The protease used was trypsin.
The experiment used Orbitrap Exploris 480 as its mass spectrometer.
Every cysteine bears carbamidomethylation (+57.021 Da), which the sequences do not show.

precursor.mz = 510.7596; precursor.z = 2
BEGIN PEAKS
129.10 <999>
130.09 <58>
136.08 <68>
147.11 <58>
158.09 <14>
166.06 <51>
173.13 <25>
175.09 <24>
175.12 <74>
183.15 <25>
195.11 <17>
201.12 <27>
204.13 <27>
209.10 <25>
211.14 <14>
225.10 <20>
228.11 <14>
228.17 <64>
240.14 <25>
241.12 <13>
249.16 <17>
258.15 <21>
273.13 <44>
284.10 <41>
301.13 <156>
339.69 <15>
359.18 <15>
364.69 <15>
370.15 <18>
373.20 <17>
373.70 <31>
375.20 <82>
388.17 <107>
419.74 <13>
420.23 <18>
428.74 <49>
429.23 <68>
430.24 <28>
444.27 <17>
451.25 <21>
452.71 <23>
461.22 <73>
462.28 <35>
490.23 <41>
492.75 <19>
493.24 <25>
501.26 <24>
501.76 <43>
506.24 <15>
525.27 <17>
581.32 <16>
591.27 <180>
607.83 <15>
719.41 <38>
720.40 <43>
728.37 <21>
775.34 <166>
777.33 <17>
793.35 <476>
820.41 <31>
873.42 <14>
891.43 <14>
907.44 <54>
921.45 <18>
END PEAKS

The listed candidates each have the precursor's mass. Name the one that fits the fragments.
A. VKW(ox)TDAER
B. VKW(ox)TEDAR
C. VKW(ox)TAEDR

Choose A, VKW(ox)TDAER. Matched b and y ions stand at 10 for A, 8 for B and 8 for C.

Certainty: fairly high
Fragment assignments:
mz,ion
158.09,y(1)-17
175.12,y(1)
211.14,b(2)-17
228.17,b(2)
359.18,b(6)^2
375.20,y(3)
388.17,y(6)-18^2
430.24,b(3)
452.71,y(7)-17^2
461.22,y(7)^2
490.23,y(4)
501.76,precursor-18^2
591.27,y(5)
775.34,y(6)-18
793.35,y(6)
921.45,y(7)